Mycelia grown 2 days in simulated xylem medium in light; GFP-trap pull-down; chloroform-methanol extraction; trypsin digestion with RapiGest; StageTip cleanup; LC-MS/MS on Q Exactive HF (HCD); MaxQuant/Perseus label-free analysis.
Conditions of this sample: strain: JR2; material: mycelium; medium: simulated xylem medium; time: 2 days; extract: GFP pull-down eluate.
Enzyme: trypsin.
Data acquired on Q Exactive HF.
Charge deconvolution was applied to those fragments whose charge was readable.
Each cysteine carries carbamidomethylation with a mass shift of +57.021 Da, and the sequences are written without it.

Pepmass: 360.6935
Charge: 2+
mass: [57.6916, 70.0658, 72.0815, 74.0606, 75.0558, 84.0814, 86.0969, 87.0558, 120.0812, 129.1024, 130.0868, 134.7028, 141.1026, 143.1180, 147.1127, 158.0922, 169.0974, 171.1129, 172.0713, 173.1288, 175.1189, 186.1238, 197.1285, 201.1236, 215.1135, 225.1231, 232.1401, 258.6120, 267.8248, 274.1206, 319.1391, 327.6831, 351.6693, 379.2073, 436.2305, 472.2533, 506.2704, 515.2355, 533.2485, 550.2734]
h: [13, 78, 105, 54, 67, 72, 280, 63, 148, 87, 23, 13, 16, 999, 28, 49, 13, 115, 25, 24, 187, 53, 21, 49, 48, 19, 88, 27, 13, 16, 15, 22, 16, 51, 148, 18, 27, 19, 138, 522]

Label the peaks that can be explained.
ion	m/z
y1 +R	175.1189
y2 +G	232.1401
y3 +F	379.2073
y4 +G	436.2305
y5 +N	550.2734
b2 +GI	171.1129
y1-NH3	158.0922
y2-NH3	215.1135
y5-NH3	533.2485
a2	143.1180
NG internal	172.0713
NGF internal	319.1391
imm(L/I)	86.0969
imm(N)	87.0558
imm(F)	120.0812

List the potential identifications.
GINGFGR
Confidence in the match: very strong